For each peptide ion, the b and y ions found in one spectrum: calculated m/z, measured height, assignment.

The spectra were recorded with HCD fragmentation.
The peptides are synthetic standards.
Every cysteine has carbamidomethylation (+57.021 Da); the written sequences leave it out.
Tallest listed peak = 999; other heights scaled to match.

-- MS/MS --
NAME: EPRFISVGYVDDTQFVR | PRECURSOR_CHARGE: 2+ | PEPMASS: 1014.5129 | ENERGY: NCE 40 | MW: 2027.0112
| M/Z | Abundance | assignment |
| :-: | :-: | :-: |
| 175.1190 | 739 | y1 |
| 274.1874 | 110 | y2 |
| 383.2037 | 90 | b3 |
| 421.2558 | 100 | y3 |
| 530.2722 | 30 | b4 |
| 549.3143 | 70 | y4 |
| 643.3562 | 30 | b5 |
| 650.3621 | 999 | y5 |
| 765.3890 | 480 | y6 |
| 829.4567 | 60 | b7 |
| 880.4159 | 90 | y7 |
| 886.4781 | 100 | b8 |
| 901.4652 | 50 | y15++ |
| 949.9916 | 759 | y16++ |
| 979.4843 | 100 | y8 |
| 1049.5415 | 100 | b9 |
| 1142.5476 | 70 | y9 |
| 1148.6099 | 40 | b10 |
| 1199.5691 | 330 | y10 |
| 1263.6368 | 100 | b11 |
| 1298.6376 | 110 | y11 |
| 1378.6637 | 150 | b12 |
| 1385.6696 | 280 | y12 |
| 1498.7537 | 110 | y13 |
| 1645.8220 | 100 | y14 |

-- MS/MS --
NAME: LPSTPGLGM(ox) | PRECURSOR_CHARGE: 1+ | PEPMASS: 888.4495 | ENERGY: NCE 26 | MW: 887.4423
| M/Z | Abundance | assignment |
| :-: | :-: | :-: |
| 211.1441 | 20 | b2 |
| 336.1588 | 10 | y3 |
| 399.2238 | 30 | b4 |
| 490.2330 | 999 | y5 |
| 553.2980 | 40 | b6 |
| 591.2807 | 110 | y6 |
| 666.3821 | 120 | b7 |
| 678.3127 | 20 | y7 |
| 723.4036 | 60 | b8 |
| 775.3655 | 80 | y8 |

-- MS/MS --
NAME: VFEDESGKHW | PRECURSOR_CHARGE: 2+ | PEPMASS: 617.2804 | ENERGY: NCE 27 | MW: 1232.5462
| M/Z | Abundance | assignment |
| :-: | :-: | :-: |
| 205.0972 | 330 | y1 |
| 247.1441 | 639 | b2 |
| 342.1561 | 290 | y2 |
| 372.1772 | 40 | y6++ |
| 376.1867 | 80 | b3 |
| 491.2137 | 70 | b4 |
| 494.2120 | 230 | y8++ |
| 527.2725 | 90 | y4 |
| 567.7462 | 739 | y9++ |
| 614.3045 | 190 | y5 |
| 743.3471 | 200 | y6 |
| 858.3741 | 599 | y7 |
| 987.4166 | 999 | y8 |
| 1029.4636 | 110 | b9 |
| 1134.4851 | 220 | y9 |

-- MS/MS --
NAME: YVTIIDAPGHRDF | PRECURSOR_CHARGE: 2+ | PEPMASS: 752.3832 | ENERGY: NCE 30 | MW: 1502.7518
| M/Z | Abundance | assignment |
| :-: | :-: | :-: |
| 166.0863 | 30 | y1 |
| 263.1390 | 539 | b2 |
| 364.1867 | 609 | b3 |
| 364.6774 | 50 | y6++ |
| 437.2143 | 80 | y3 |
| 457.7094 | 40 | y8++ |
| 477.2708 | 150 | b4 |
| 514.2514 | 180 | y9++ |
| 570.7935 | 100 | y10++ |
| 574.2732 | 60 | y4 |
| 590.3548 | 20 | b5 |
| 621.3173 | 310 | y11++ |
| 631.2947 | 80 | y5 |
| 670.8515 | 50 | y12++ |
| 728.3475 | 999 | y6 |
| 799.3846 | 969 | y7 |
| 914.4115 | 859 | y8 |
| 1027.4956 | 779 | y9 |
| 1140.5796 | 230 | y10 |
| 1241.6273 | 430 | y11 |

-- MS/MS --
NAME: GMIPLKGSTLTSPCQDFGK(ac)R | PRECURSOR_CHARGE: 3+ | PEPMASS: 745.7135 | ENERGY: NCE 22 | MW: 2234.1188
| M/Z | Abundance | assignment |
| :-: | :-: | :-: |
| 175.1190 | 50 | y1 |
| 189.0692 | 100 | b2 |
| 302.1533 | 110 | b3 |
| 345.2245 | 10 | y2 |
| 402.2459 | 70 | y3 |
| 476.7189 | 10 | y7++ |
| 499.7888 | 10 | b10++ |
| 525.2453 | 999 | y8++ |
| 549.3143 | 80 | y4 |
| 550.3126 | 60 | b11++ |
| 568.7613 | 290 | y9++ |
| 593.8287 | 30 | b12++ |
| 619.2852 | 40 | y10++ |
| 664.3413 | 120 | y5 |
| 675.8271 | 10 | y11++ |
| 792.3999 | 80 | y6 |
| 885.4863 | 140 | b9 |
| 952.4305 | 60 | y7 |
| 967.4937 | 320 | y17++ |
| 998.5703 | 90 | b10 |
| 1049.4833 | 490 | y8 |
| 1099.6180 | 90 | b11 |
| 1136.5153 | 100 | y9 |
| 1186.6500 | 230 | b12 |
| 1237.5630 | 20 | y10 |

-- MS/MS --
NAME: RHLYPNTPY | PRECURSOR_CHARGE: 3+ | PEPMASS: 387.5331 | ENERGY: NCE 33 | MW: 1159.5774
| M/Z | Abundance | assignment |
| :-: | :-: | :-: |
| 182.0812 | 40 | y1 |
| 204.1293 | 20 | b3++ |
| 279.1339 | 370 | y2 |
| 285.6610 | 150 | b4++ |
| 294.1673 | 110 | b2 |
| 334.1874 | 50 | b5++ |
| 391.2088 | 90 | b6++ |
| 407.2514 | 300 | b3 |
| 441.7327 | 10 | b7++ |
| 570.3147 | 999 | b4 |
| 781.4104 | 240 | b6 |

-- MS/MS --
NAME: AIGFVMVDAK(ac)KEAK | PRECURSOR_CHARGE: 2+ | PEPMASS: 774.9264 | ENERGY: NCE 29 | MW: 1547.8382
| M/Z | Abundance | assignment |
| :-: | :-: | :-: |
| 147.1128 | 80 | y1 |
| 185.1284 | 190 | b2 |
| 218.1499 | 110 | y2 |
| 242.1499 | 300 | b3 |
| 347.1925 | 60 | y3 |
| 389.2183 | 230 | b4 |
| 465.7664 | 20 | y8++ |
| 475.2875 | 110 | y4 |
| 488.2867 | 110 | b5 |
| 531.2866 | 110 | y9++ |
| 580.8208 | 190 | y10++ |
| 619.3272 | 60 | b6 |
| 645.3930 | 80 | y5 |
| 654.3550 | 150 | y11++ |
| 682.8658 | 679 | y12++ |
| 716.4301 | 180 | y6 |
| 718.3956 | 30 | b7 |
| 739.4078 | 110 | y13++ |
| 831.4570 | 400 | y7 |
| 833.4226 | 30 | b8 |
| 930.5255 | 470 | y8 |
| 1061.5659 | 999 | y9 |
| 1074.5652 | 10 | b10 |
| 1160.6344 | 539 | y10 |
| 1307.7028 | 70 | y11 |
| 1331.7028 | 60 | b12 |
| 1364.7242 | 310 | y12 |
| 1402.7399 | 40 | b13 |

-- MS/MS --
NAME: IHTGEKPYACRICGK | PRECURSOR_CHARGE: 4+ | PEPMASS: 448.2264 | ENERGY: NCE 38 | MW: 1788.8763
| M/Z | Abundance | assignment |
| :-: | :-: | :-: |
| 147.1128 | 200 | y1 |
| 204.1343 | 250 | y2 |
| 251.1503 | 999 | b2 |
| 352.1979 | 110 | b3 |
| 364.1649 | 340 | y3 |
| 375.5162 | 220 | y9+++ |
| 397.1940 | 160 | y6++ |
| 409.2194 | 30 | b4 |
| 418.2145 | 20 | y10+++ |
| 432.7126 | 440 | y7++ |
| 477.2490 | 90 | y4 |
| 480.2358 | 40 | y12+++ |
| 513.9184 | 60 | y13+++ |
| 514.2442 | 719 | y8++ |
| 538.2620 | 70 | b5 |
| 548.5975 | 20 | b14+++ |
| 559.6047 | 20 | y14+++ |
| 562.7706 | 969 | y9++ |
| 579.2740 | 20 | b10++ |
| 626.8181 | 100 | y10++ |
| 633.3501 | 80 | y5 |
| 691.3394 | 20 | y11++ |
| 719.8501 | 50 | y12++ |
| 770.3740 | 30 | y13++ |
| 793.3807 | 310 | y6 |
| 864.4178 | 739 | y7 |
| 1027.4812 | 480 | y8 |
| 1124.5339 | 350 | y9 |

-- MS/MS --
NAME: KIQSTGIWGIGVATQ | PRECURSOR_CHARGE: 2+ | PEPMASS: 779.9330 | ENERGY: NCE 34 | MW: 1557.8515
| M/Z | Abundance | assignment |
| :-: | :-: | :-: |
| 147.0764 | 999 | y1 |
| 242.1863 | 40 | b2 |
| 248.1241 | 859 | y2 |
| 319.1612 | 140 | y3 |
| 370.2449 | 120 | b3 |
| 475.2511 | 50 | y5 |
| 486.2691 | 70 | b9++ |
| 542.8111 | 20 | b10++ |
| 558.3246 | 50 | b5 |
| 571.3218 | 50 | b11++ |
| 588.3351 | 20 | y6 |
| 615.3461 | 40 | b6 |
| 728.4301 | 240 | b7 |
| 831.4359 | 30 | y8 |
| 914.5094 | 130 | b8 |
| 971.5309 | 320 | b9 |
| 1084.6150 | 140 | b10 |
| 1141.6365 | 240 | b11 |
| 1240.7048 | 70 | b12 |

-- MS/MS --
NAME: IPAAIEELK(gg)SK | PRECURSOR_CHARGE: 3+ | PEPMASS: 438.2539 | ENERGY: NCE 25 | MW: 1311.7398
| M/Z | Abundance | assignment |
| :-: | :-: | :-: |
| 147.1128 | 60 | y1 |
| 211.1441 | 80 | b2 |
| 234.1448 | 470 | y2 |
| 238.6450 | 40 | y3++ |
| 282.1812 | 40 | b3 |
| 295.1870 | 150 | y4++ |
| 353.2183 | 470 | b4 |
| 359.7083 | 10 | y5++ |
| 424.2296 | 20 | y6++ |
| 466.3024 | 360 | b5 |
| 476.2827 | 999 | y3 |
| 480.7717 | 40 | y7++ |
| 540.3084 | 20 | b9++ |
| 551.8088 | 70 | y9++ |
| 589.3668 | 490 | y4 |
| 595.3450 | 320 | b6 |
| 600.3351 | 809 | y10++ |
| 718.4094 | 380 | y5 |
| 724.3876 | 569 | b7 |
| 837.4716 | 40 | b8 |
| 847.4520 | 200 | y6 |
| 960.5360 | 50 | y7 |
| 1031.5731 | 70 | y8 |
| 1102.6102 | 30 | y9 |